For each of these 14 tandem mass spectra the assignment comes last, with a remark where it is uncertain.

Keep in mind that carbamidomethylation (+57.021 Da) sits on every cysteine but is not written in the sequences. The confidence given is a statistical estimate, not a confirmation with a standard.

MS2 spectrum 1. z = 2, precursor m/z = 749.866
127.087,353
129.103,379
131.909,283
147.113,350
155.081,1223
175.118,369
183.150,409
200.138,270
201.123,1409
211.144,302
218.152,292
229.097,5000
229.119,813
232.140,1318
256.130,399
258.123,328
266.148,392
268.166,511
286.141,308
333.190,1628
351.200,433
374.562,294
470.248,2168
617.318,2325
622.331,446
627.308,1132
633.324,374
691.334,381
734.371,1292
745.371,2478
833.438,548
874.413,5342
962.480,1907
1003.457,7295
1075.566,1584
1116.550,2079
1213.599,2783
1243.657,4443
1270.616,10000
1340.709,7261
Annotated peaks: 175.118 y1 +R, 232.140 y2 +G, 333.190 y3 +T, 470.248 y4 +H, 617.318 y5 +F, 745.371 y6 +Q, 874.413 y7 +E, 1003.457 y8 +E, 1116.550 y9 +L, 1213.599 y10 +P, 1270.616 y11 +G, 229.119 b2 +VE, 286.141 b3 +G, 627.308 y11-NH3(2+), 691.334 y12-H2O(2+), 201.123 a2, 127.087 internal-GP-CO, 155.081 internal-GP, 183.150 internal-PL-CO, 211.144 internal-PL, 268.166 internal-GPL
Call: VEGPLEEQFHTGR
Reliability: confident

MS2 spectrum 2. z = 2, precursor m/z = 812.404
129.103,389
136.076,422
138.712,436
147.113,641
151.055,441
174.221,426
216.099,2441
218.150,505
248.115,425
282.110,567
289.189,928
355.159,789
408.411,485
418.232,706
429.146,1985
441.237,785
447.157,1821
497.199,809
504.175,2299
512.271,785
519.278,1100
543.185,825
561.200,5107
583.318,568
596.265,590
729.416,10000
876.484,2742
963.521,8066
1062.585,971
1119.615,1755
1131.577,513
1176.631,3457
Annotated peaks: 147.113 y1 +K, 218.150 y2 +A, 289.189 y3 +A, 418.232 y4 +E, 519.278 y5 +T, 729.416 y7 +PI, 876.484 y8 +F, 963.521 y9 +S, 1062.585 y10 +V, 1119.615 y11 +G, 1176.631 y12 +G, 216.099 b2 +QS, 129.103 y1-H2O, 441.237 internal-PITE, 512.271 internal-PITEA
Call: QSTMGGVSFPITEAAK
Reliability: confident

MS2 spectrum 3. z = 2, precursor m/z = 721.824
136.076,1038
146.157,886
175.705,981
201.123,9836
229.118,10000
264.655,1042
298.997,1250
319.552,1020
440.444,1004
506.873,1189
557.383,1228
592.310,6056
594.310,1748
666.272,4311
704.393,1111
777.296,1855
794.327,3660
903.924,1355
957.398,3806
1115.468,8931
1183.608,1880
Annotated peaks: 666.272 y5, 794.327 y6 +Q, 957.398 y7 +Y, 1115.468 y9 +GT, 229.118 b2 +DL, 777.296 y6-NH3, 201.123 a2, 136.076 Y immonium
Call: DLVGTYQCQCAK
Reliability: probable

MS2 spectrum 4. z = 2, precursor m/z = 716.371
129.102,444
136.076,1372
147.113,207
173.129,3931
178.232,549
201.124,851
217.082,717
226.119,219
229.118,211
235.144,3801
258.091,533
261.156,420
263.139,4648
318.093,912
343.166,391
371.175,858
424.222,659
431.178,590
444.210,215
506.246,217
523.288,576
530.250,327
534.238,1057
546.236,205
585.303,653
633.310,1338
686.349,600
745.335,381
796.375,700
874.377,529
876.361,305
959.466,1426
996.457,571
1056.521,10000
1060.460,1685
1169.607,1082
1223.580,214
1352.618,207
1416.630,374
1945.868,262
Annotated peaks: 147.113 y1 +K, 261.156 y2 +N, 424.222 y3 +Y, 523.288 y4 +V, 686.349 y5 +Y, 959.466 y7 +CL, 1056.521 y8 +P, 1169.607 y9 +L, 585.303 y9(2+), 263.139 b2 +VY, 633.310 b5 +LPC, 129.102 y1-H2O, 235.144 a2, 258.091 internal-PC, 371.175 internal-LPC, 534.238 internal-YLPC, 796.375 internal-PCLYVY, 136.076 Y immonium
Call: VYLPCLYVYNK
Reliability: confident

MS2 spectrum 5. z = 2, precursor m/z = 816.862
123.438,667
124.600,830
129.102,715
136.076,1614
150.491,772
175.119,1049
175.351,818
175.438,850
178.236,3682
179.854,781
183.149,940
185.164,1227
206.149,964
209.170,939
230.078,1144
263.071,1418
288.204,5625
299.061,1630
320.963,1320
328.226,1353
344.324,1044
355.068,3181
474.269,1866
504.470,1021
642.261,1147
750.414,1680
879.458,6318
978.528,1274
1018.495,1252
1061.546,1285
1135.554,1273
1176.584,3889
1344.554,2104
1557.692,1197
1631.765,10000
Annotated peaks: 175.119 y1 +R, 288.204 y2 +L, 474.269 y4 +GE, 750.414 y6 +YL, 879.458 y7 +E, 978.528 y8 +V, 230.078 b2 +ND, 136.076 Y immonium
Call: NDYDM[Oxidation]VEYLGELR
Reliability: confident

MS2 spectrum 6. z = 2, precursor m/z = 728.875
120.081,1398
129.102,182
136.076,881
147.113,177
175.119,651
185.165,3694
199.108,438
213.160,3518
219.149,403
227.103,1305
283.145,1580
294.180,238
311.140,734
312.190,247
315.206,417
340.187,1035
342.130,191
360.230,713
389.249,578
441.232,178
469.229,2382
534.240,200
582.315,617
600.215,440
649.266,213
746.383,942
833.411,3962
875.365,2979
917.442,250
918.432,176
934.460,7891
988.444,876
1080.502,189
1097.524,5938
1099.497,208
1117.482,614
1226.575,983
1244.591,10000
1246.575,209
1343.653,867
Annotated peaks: 175.119 y1 +R, 389.249 y3 +TL, 746.383 y6 +NNE, 833.411 y7 +S, 934.460 y8 +T, 1097.524 y9 +Y, 1244.591 y10 +F, 1343.653 y11 +V, 213.160 b2 +IV, 360.230 b3 +F, 1080.502 y9-NH3, 1226.575 y10-H2O, 185.165 a2, 283.145 internal-FY-CO, 311.140 internal-FY, 120.081 F immonium, 136.076 Y immonium
Call: IVFYTSNNETLR
Reliability: confident

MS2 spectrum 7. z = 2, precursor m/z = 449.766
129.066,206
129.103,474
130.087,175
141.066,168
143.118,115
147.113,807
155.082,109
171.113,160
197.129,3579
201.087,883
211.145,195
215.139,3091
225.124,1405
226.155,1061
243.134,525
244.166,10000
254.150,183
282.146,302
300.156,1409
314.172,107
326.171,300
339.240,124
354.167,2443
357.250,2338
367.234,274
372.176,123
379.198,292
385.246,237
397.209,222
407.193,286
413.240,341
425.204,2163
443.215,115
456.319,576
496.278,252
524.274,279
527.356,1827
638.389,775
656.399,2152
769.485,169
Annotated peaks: 147.113 y1 +K, 244.166 y2 +P, 357.250 y3 +I, 456.319 y4 +V, 527.356 y5 +A, 656.399 y6 +E, 769.485 y7 +L, 385.246 y7(2+), 243.134 b2 +EL, 372.176 b3 +E, 443.215 b4 +A, 129.103 y1-H2O, 130.087 y1-NH3, 226.155 y2-H2O, 339.240 y3-H2O, 638.389 y6-H2O, 225.124 b2-H2O, 354.167 b3-H2O, 425.204 b4-H2O, 524.274 b5-H2O, 215.139 a2, 143.118 internal-AV-CO, 171.113 internal-AV, 201.087 internal-EA, 211.145 internal-IP, 282.146 internal-EAV-H2O, 300.156 internal-EAV, 314.172 internal-LEA, 413.240 internal-LEAV
Call: ELEAVIPK
Reliability: confident

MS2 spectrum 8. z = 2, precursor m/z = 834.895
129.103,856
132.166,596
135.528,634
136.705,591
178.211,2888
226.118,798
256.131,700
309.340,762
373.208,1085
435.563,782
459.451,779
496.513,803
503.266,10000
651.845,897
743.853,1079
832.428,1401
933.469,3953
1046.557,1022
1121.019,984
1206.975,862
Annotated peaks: 503.266 y4, 832.428 y7 +TLD, 933.469 y8 +T, 1046.557 y9 +I, 129.103 y1-H2O, 256.131 b3-H2O, 226.118 internal-PQ
Call: SSVDSM[Oxidation]ITTLDPQMK
Reliability: probable

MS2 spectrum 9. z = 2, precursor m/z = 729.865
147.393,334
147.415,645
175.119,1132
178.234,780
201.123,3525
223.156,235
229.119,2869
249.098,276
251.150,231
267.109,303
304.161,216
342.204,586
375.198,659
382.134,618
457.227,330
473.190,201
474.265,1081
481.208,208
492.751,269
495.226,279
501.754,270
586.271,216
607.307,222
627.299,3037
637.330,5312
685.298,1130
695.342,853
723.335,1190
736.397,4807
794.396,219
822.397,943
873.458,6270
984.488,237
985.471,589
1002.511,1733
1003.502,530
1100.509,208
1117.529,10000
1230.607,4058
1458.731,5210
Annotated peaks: 175.119 y1 +R, 304.161 y2 +E, 375.198 y3 +A, 474.265 y4 +V, 637.330 y5 +Y, 736.397 y6 +V, 873.458 y7 +H, 1002.511 y8 +E, 501.754 y8(2+), 1117.529 y9 +D, 1230.607 y10 +I, 229.119 b2 +DL, 342.204 b3 +I, 457.227 b4 +D, 586.271 b5 +E, 723.335 b6 +H, 822.397 b7 +V, 985.471 b8 +Y, 984.488 y8-H2O, 492.751 y8-H2O(2+), 1100.509 y9-NH3, 201.123 a2, 1458.731 precursor, 249.098 internal-EH-H2O, 267.109 internal-EH, 382.134 internal-DEH, 481.208 internal-DEHV
Call: DLIDEHVYVAER
Reliability: confident

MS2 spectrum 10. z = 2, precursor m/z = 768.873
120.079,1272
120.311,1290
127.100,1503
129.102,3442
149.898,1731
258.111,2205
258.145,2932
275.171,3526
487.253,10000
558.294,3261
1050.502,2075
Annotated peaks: 275.171 y2 +QK, 487.253 y4 +PD, 558.294 y5 +A, 1050.502 b9, 129.102 y1-H2O, 258.145 y2-NH3
Call: KYQEEMGIAPDQK
Reliability: probable

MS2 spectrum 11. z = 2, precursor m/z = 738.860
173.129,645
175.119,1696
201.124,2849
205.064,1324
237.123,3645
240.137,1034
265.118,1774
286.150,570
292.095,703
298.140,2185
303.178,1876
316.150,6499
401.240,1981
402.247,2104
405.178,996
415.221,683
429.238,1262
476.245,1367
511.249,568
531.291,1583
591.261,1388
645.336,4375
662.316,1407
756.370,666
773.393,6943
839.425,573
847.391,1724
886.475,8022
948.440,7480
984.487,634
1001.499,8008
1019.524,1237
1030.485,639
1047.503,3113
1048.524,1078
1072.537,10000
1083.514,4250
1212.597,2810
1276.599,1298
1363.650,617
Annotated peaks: 175.119 y1 +R, 303.178 y2 +Q, 402.247 y3 +V, 531.291 y4 +E, 645.336 y5 +N, 773.393 y6 +Q, 886.475 y7 +L, 1001.499 y8 +D, 1072.537 y9 +A, 1276.599 y11 +GM[Oxidation], 1363.650 y12 +S, 201.124 b2 +LS, 405.178 b4 +GM[Oxidation], 286.150 y2-NH3, 756.370 y6-NH3, 984.487 y8-NH3, 1212.597 y11-CH4SO, 240.137 b3-H2O, 173.129 a2, 205.064 internal-GM[Oxidation], 292.095 internal-SGM[Oxidation]
Call: LSGM[Oxidation]ADLQNEVQR
Reliability: confident

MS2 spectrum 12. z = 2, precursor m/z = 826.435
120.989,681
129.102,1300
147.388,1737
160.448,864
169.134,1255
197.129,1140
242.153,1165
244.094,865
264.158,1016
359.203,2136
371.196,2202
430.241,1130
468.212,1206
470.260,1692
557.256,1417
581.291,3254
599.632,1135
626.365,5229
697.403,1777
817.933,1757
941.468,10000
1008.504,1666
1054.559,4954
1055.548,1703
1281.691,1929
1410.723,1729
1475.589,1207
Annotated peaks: 359.203 y3 +PSR, 430.241 y4 +A, 626.365 y6 +PV, 697.403 y7 +A, 941.468 y9 +DE, 1054.559 y10 +L, 1281.691 y12 +NL, 1410.723 y13 +E, 242.153 b2 +QL, 371.196 b3 +E, 468.212 b4-NH3, 581.291 b5-NH3, 1008.504 b9-H2O, 817.933 precursor-NH3(2+), 169.134 internal-PV-CO, 197.129 internal-PV, 244.094 internal-EN, 470.260 internal-LENL
Call: QLENLLDEAPVAPSR
Reliability: confident

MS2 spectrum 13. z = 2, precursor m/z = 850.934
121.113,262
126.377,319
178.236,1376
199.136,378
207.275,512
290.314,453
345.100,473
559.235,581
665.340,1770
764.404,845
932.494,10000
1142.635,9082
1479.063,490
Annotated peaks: 665.340 y7, 764.404 y8 +V, 932.494 y10 +PA, 1142.635 y12 +PL, 559.235 b6
Call: LDGGDTPLPAVGAGAAYR
Reliability: possible

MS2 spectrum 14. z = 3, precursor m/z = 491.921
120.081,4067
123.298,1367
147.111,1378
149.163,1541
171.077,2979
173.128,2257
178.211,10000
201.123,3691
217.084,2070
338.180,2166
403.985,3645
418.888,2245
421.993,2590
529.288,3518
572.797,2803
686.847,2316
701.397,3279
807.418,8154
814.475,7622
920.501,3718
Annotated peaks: 147.111 y1 +K, 807.418 y6, 920.501 y7 +L, 529.288 y8(2+) +H, 572.797 y9(2+) +S, 686.847 y11(2+) +DL, 217.084 b2 +TD, 120.081 F immonium
Call: TDLSHLFNWNVK
Reliability: confident

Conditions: Species listed for the study: Spodoptera frugiperda and Trichoplusia ni. Peptides were produced with trypsin as the protease. Multiply charged fragments may be listed at their singly charged m/z, since the data were charge-deconvoluted.